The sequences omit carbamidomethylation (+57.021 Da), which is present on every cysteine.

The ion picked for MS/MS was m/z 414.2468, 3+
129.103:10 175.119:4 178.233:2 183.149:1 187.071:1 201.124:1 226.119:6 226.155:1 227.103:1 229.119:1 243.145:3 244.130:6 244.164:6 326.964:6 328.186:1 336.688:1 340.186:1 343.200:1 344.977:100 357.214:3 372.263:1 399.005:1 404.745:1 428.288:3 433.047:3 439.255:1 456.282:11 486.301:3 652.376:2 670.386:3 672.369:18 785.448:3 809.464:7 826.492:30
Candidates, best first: {"KDLVIGENKPK": "secure"}
PTMs: none; Calculated mass: 1239.7187 Da; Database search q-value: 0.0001; Protein's organism: Trichoplusia ni
Ion assignments: 244.164 -> y2 | 372.263 -> y3 | 486.301 -> y4 | 672.369 -> y6 | 336.688 -> y6^2 | 785.448 -> y7 | 244.130 -> b2 | 357.214 -> b3 | 456.282 -> b4 | 129.103 -> y1-18 | 226.155 -> y2-18 | 226.119 -> b2-18 | 227.103 -> b2-17 | 340.186 -> b3-17 | 439.255 -> b4-17 | 428.288 -> a4 | 328.186 -> internal DLV

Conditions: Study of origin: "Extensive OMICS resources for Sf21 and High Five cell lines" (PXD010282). Organisms in this study: Spodoptera frugiperda and Trichoplusia ni. Conditions of this sample: strain: High Five; material: cells; extract: tryptic peptides, high pH reversed-phase prefractionated; method: MaxQuant Andromeda peak list, HCD FTMS. Digestion was done with trypsin. Processing: isotope clusters collapsed and converted to charge 1; other peaks left as measured.